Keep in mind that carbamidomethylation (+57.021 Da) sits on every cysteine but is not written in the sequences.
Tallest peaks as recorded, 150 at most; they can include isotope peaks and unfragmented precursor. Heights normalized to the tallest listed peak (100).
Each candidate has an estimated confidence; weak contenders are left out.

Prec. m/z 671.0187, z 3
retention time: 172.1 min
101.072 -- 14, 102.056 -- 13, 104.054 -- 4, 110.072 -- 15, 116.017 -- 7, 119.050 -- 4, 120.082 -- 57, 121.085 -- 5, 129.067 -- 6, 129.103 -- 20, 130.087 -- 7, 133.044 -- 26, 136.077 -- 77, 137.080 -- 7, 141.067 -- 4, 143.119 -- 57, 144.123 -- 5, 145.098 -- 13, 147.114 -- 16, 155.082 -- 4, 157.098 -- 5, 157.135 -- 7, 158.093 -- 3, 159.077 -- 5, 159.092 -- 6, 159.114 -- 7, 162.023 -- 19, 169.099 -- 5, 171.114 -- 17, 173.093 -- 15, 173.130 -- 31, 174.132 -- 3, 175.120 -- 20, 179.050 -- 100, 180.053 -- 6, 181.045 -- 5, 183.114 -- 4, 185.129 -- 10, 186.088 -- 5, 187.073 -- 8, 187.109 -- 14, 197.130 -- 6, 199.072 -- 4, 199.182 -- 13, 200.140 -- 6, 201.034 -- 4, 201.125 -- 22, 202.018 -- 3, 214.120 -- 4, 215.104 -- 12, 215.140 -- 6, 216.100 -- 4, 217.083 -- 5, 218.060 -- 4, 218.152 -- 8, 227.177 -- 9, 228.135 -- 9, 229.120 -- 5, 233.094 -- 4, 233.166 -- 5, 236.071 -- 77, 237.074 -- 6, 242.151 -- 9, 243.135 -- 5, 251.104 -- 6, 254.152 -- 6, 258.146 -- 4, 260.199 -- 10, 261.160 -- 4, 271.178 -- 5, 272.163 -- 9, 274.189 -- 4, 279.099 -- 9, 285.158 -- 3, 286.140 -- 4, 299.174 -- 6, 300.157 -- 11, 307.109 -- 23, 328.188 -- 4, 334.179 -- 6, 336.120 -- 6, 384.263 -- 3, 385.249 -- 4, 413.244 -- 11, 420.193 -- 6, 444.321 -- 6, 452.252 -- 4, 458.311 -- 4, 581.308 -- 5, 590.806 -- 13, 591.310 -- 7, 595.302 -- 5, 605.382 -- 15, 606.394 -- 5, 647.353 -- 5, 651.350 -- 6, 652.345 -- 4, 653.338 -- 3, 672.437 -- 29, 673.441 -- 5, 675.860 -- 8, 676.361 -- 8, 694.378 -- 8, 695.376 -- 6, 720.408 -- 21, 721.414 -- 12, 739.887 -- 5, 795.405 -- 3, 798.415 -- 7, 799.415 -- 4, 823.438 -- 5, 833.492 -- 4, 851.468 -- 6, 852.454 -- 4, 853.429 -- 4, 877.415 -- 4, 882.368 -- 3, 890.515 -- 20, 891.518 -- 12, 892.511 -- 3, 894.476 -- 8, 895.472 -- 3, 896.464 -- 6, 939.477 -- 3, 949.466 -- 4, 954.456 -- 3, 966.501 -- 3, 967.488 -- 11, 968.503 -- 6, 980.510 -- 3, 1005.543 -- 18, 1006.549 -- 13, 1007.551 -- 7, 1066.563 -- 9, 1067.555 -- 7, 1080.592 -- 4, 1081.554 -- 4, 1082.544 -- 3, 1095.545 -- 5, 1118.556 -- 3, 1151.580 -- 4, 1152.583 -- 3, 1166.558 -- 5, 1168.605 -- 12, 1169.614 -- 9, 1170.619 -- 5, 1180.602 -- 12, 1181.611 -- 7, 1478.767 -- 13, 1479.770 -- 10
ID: VDLSTAAHTAVNLGAGIIAGC
Estimated confidence: 0.99
Chemical formula: C85H143N25O29S
Theoretical neutral mass: 2010.0204 Da
Matched intensity: 29%
Bonds covered: 13 of 20
Precursor neutral mass: 2010.034 Da
Peptide ends: one end was not made by the enzyme
Ion assignments:
ion	m/z
y1	179.05
y2	236.07
y3	307.11
y4	420.19
b2	215.10
b3	328.19
b8	795.41
b10	967.49
b11	1066.56
b12	1180.60
b12^2+	590.81
b13^2+	647.35
b14^2+	675.86
b16	1478.77
b16^2+	739.89
y2-18	218.06
a2	187.11
int GAG	186.09
int LGA	242.15
int TAV-18	254.15
int TAV	272.16
int AVN	285.16
int LGAG	299.17
imm(H)	110.07
imm(C(cam))	133.04
y1 M+1	180.05
y2 M+1	237.07
b12^2+ M+1	591.31
b14^2+ M+1	676.36
b12 M+1	1181.61
b16 M+1	1479.77

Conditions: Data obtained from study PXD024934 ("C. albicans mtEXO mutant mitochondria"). The sample derives from Candida albicans. The sample: material: isolated mitochondria; extract: FASP trypsin digest. The peptides come from proteins digested with trypsin. Measured on LTQ Orbitrap Elite (HCD).